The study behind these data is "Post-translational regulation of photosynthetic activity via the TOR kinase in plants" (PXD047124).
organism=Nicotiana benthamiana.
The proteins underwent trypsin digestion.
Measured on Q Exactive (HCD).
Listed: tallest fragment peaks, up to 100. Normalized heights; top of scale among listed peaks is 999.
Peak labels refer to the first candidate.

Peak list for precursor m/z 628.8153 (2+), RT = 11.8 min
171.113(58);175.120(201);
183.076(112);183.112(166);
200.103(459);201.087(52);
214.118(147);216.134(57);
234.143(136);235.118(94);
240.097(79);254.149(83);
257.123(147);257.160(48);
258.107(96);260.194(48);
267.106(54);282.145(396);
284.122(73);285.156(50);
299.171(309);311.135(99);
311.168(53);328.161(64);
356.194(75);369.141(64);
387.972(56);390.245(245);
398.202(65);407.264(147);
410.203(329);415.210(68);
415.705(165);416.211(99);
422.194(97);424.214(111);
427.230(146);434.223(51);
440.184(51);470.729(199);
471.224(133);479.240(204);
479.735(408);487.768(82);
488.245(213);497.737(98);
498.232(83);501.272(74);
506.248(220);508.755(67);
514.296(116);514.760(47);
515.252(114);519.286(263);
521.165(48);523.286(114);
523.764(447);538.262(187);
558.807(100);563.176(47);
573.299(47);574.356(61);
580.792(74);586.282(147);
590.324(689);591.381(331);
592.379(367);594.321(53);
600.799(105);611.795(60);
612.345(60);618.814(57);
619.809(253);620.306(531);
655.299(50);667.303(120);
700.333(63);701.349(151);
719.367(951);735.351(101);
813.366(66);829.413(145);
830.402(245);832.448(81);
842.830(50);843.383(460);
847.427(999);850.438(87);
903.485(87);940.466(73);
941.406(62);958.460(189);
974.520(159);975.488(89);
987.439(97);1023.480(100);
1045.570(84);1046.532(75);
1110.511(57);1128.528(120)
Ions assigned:
- 234.143: y2 +SK
- 390.245: y3 +R
- 519.286: y4 +E
- 590.324: y5 +A
- 719.367: y6 +E
- 847.427: y7 +Q
- 424.214: y7++
- 975.488: y8 +Q
- 488.245: y8++
- 1046.532: y9 +A
- 523.764: y9++
- 573.299: y10++ +V
- 282.145: b3 +[-17.0265]-QVA
- 410.203: b4 +Q
- 538.262: b5 +Q
- 667.303: b6 +E
- 1023.480: b9 +AER
- 1110.511: b10 +S
- 216.134: y2-H2O
- 501.272: y4-H2O
- 701.349: y6-H2O
- 829.413: y7-H2O
- 830.402: y7-NH3
- 415.210: y7-H2O++
- 415.705: y7-NH3++
- 958.460: y8-NH3
- 479.240: y8-H2O++
- 479.735: y8-NH3++
- 514.760: y9-H2O++
- 515.252: y9-NH3++
- 183.112: a2
- 254.149: a3
- 619.809: precursor-H2O++
- 620.306: precursor-NH3++
- 171.113: internal-VA
- 183.076: internal-EA-H2O
- 200.103: internal-AQ
- 201.087: internal-EA
- 240.097: internal-QE-H2O
- 257.123: internal-QQ
- 258.107: internal-QE
- 299.171: internal-VAQ
- 328.161: internal-AQQ
- 427.230: internal-VAQQ
Candidates:
  [-17.0265]-QVAQQEAERSK | secure
Modifications: cyclisation to pyroglutamate on the N-terminus; Molecular formula: C51H85N17O20; Theoretical neutral mass: 1255.6157 Da; Precursor mass error: +0.3 ppm; Matched intensity: 63%; Cleavages seen: 10 of 10; Precursor neutral mass: 1255.616 Da; Order not shown by the fragments: none